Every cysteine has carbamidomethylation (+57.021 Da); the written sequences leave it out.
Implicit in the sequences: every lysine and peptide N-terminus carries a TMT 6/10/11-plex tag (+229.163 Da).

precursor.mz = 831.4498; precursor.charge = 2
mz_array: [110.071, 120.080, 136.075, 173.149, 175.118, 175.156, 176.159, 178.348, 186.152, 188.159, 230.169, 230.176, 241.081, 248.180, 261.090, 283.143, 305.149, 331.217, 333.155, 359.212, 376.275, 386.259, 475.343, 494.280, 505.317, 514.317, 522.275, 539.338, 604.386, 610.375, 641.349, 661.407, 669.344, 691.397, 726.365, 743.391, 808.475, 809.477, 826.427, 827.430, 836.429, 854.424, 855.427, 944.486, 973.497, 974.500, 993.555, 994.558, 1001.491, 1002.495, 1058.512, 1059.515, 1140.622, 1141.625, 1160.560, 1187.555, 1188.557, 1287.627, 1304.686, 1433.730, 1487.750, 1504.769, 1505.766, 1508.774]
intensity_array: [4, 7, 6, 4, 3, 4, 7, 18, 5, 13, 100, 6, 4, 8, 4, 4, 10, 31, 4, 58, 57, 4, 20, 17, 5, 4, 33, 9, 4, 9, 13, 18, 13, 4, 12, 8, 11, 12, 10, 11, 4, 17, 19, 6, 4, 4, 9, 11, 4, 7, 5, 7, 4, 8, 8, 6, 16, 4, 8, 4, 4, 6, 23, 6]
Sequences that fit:
1. EYFGQFGEVK: 0.99
Chemical formula: C73[13C]8H118N14[15N]2O21; Precursor mass error: -1.0 ppm; Matched intensity: 67%; Bond coverage: 9 of 9; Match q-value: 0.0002; Stretches of unproven order: none
Peak assignments:
intact tag	230.169
b1	359.212
y1	376.275
b2	522.275
a1	331.217
y2	475.343
b5 M+1	855.427
y4	661.407
b5	854.424
a2	494.280
b3	669.344
a3	641.349
b4	726.365
y7 M+1	994.558
a5 M+1	827.430
y5	808.475
a5	826.427
y7	993.555
b7 M+1	1059.515
imm F	120.080
b8	1187.555
imm Y	136.075
b7	1058.512
a6 M+1	974.500
int. FGQ	333.155
y8	1140.622
a6	973.497
b6	1001.491
y3	604.386

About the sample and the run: The study's record names Homo sapiens and Mus musculus. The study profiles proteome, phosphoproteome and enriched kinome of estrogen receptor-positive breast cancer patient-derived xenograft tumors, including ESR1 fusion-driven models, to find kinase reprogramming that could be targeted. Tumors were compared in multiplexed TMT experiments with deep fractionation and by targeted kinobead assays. Conditions of this sample: material: patient-derived xenograft tumor; clinical group: ER-positive breast cancer; fraction: 04. Cleavage enzyme: trypsin. Spectra were acquired by HCD fragmentation; the instrument was LTQ Orbitrap.